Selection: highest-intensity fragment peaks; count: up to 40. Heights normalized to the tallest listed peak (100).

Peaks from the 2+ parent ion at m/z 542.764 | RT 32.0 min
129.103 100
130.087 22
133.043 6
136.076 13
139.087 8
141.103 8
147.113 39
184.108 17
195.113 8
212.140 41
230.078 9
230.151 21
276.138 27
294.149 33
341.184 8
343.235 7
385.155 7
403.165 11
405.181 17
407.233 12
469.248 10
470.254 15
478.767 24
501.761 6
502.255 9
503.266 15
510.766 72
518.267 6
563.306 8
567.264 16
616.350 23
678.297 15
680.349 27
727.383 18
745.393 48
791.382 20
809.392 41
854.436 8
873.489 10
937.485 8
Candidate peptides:
  M[Oxidation]KELC[Carbamidomethyl]IM[Oxidation]K	99%
Modifications: oxidation on M1, carbamidomethylation on C5 and oxidation on M7; Calculated monoisotopic mass: 1083.5127 Da; Intensity explained: 84%; Bonds covered: 7 of 7; Observed mass: 1083.513 Da; Stretches of unproven order: none
Annotation:
129.103 100 y1-H2O
130.087 22 y1-NH3
133.043 6 imm(C(cam))
136.076 13 ?
139.087 8 ?
141.103 8 ?
147.113 39 y1
184.108 17 ?
195.113 8 ?
212.140 41 b2-CH4SO
230.078 9 ?
230.151 21 y2-CH4SO
276.138 27 b2
294.149 33 y2
341.184 8 b3-CH4SO
343.235 7 y3-CH4SO
385.155 7 int. ELC[Carbamidomethyl]-H2O
403.165 11 int. ELC[Carbamidomethyl]
405.181 17 b3
407.233 12 y3
469.248 10 y7²⁺
470.254 15 ?
478.767 24 ?
501.761 6 ?
502.255 9 ?
503.266 15 y4-CH4SO
510.766 72 precursor-CH4SO²⁺
518.267 6 b4
563.306 8 ?
567.264 16 y4
616.350 23 y5-CH4SO
678.297 15 b5
680.349 27 y5
727.383 18 b6-CH4SO
745.393 48 y6-CH4SO
791.382 20 b6
809.392 41 y6
854.436 8 ?
873.489 10 y7-CH4SO
937.485 8 y7

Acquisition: Sample origin: Bombyx mori. Sample details: material: whole animal; time: pupa, day 3 post-pupation; stage: pupa. Digestion protease: trypsin. Fragmentation: HCD; instrument: Orbitrap Exploris 480.